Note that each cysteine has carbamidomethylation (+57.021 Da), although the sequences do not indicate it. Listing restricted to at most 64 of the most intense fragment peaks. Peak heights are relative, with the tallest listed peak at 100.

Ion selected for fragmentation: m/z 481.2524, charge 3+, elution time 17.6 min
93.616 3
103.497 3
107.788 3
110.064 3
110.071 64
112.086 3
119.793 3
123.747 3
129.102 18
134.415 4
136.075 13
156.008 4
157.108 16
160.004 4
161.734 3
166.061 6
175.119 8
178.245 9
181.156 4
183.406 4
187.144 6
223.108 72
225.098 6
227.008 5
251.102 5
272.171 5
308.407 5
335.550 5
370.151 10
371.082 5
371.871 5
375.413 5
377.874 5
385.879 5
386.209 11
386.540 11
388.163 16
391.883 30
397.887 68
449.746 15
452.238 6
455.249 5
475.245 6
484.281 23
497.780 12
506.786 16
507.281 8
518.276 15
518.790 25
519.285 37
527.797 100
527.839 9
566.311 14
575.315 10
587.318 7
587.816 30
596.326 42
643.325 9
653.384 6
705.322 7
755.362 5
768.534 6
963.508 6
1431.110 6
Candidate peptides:
#1 SYHSTGRPQRPR [0.99]
PTMs: none
Molecular formula: C60H96N24O18
Calculated mass: 1440.7334 Da
Matched intensity: 64%
Cleavages seen: 7 of 11
Measured neutral mass: 1440.735 Da
Order not fixed by the main ion series: T5-R7, P8-R10
Assignments: {"y1+": 175.119, "y2+": 272.171, "y5+": 653.384, "y8++": 484.281, "y9++": 527.797, "y10++": 596.326, "y10+++": 397.887, "y11+++": 452.238, "b2+": 251.102, "b3+": 388.163, "y1-H2O+": 157.108, "y9-H2O++": 518.790, "y9-NH3++": 519.285, "y10-H2O++": 587.318, "y10-NH3++": 587.816, "b3-H2O+": 370.151, "a2+": 223.108, "p-H2O+++": 475.245, "int(HS)": 225.098, "immonium H": 110.071, "immonium R-NH3": 112.086, "immonium Y": 136.075}

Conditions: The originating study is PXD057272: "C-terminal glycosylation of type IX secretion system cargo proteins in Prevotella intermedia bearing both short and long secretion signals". The sample was obtained from Prevotella intermedia ATCC 25611 = DSM 20706. Sample conditions: strain: ATCC 25611; medium: brain-heart infusion and tryptic soy broth with hemin, vitamin K and cysteine; time: 24 h growth. The proteins underwent trypsin digestion. MS/MS acquired on Orbitrap Fusion Lumos.